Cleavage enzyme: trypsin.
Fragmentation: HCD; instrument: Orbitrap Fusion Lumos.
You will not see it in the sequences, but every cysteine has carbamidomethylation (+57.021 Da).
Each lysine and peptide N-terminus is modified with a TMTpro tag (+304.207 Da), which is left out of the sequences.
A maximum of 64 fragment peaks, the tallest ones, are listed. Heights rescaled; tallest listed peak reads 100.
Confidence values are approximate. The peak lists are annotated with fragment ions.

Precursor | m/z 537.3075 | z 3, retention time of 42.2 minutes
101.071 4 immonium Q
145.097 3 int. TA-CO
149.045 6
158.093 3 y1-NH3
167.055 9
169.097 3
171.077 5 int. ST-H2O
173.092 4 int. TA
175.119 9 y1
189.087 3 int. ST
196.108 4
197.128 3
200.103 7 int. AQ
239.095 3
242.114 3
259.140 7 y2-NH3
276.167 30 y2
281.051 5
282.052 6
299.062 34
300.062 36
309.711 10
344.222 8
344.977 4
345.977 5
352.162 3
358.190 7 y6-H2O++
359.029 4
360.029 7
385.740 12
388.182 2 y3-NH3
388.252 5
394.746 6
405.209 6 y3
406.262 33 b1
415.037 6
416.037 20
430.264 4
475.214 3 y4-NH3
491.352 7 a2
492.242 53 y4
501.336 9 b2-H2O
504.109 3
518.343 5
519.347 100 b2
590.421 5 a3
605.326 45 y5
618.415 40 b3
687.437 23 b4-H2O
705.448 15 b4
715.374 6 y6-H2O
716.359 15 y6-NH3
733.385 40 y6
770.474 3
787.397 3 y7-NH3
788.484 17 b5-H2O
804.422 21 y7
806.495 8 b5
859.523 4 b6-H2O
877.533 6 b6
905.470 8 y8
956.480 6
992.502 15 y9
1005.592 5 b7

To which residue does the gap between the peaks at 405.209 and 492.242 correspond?
Gap 87.033: serine (S), residue mass 87.032.

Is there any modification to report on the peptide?
No, nothing to report.

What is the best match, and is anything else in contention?
TIVSTAQISETR
Certainty: 0.99